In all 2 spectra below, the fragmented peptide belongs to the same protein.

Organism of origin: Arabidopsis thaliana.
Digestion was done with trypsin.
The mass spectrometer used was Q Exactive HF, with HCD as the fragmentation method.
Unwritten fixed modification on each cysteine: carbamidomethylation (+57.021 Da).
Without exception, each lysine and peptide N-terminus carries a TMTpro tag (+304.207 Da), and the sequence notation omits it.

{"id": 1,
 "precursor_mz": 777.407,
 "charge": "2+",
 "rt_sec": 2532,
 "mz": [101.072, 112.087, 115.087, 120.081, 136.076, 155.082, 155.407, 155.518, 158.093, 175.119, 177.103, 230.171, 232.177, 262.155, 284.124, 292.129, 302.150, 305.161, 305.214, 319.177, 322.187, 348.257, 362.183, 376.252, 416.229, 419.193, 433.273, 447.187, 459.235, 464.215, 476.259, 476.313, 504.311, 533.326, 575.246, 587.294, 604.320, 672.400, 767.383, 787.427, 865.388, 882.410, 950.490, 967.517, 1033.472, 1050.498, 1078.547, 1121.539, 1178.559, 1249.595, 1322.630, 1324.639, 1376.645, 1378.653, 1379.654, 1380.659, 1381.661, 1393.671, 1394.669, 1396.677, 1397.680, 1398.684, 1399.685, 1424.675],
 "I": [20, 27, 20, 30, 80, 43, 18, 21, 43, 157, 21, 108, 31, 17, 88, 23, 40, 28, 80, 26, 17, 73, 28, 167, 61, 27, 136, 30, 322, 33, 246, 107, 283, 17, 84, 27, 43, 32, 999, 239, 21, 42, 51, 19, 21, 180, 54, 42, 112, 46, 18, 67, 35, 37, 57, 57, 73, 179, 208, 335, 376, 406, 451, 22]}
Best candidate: AGAPADYQPGFR
ID confidence: 99%
Peak annotations: 101.072 immonium Q, 112.087 immonium R-NH3, 120.081 immonium F, 136.076 immonium Y, 155.082 PG internal, 158.093 y1-NH3, 175.119 y1, 284.124 PAD internal, 292.129 YQ internal, 302.150 PGF internal, 305.161 y2-NH3, 305.214 tag ion, 322.187 y2, 348.257 a1, 362.183 y3-NH3, 376.252 b1, 433.273 b2, 447.187 PADY internal, 459.235 y4-NH3, 476.259 y4, 476.313 a3, 504.311 b3, 575.246 PADYQ internal, 587.294 y5-NH3, 604.320 y5, 672.400 b5, 767.383 y6, 787.427 b6, 865.388 y7-NH3, 882.410 y7, 950.490 b7, 1033.472 y9-NH3, 1050.498 y9, 1078.547 b8, 1121.539 y10, 1178.559 y11

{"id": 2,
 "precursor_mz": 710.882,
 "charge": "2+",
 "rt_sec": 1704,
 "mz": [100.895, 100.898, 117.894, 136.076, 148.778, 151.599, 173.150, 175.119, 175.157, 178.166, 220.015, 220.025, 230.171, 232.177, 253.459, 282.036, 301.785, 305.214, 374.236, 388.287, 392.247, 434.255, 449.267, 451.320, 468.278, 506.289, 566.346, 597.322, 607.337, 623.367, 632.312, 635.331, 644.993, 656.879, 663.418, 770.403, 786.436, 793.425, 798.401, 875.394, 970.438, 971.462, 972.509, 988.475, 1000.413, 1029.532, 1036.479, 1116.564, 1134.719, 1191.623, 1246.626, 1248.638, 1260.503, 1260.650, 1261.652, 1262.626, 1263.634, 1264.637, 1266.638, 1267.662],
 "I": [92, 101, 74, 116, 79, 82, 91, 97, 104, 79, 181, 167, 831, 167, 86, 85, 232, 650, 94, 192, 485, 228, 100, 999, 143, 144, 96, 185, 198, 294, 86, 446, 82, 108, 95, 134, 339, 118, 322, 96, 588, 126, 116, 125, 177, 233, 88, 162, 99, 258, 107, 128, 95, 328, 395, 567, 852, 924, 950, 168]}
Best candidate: SGGEYGDK
ID confidence: 99%
Peak annotations: 136.076 immonium Y, 305.214 tag ion, 392.247 b1, 449.267 b2, 451.320 y1, 506.289 b3, 566.346 y2, 607.337 a4, 623.367 y3, 635.331 b4, 770.403 a5, 786.436 y4, 798.401 b5, 970.438 b7, 972.509 y6

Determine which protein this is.
Small ribosomal subunit protein eS10y (RPS10B, Q9FFS8).

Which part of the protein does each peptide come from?
SGGEYGDK (134-141), AGAPADYQPGFR (142-153).

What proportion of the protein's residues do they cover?
covered=20; length=180 residues; coverage=11%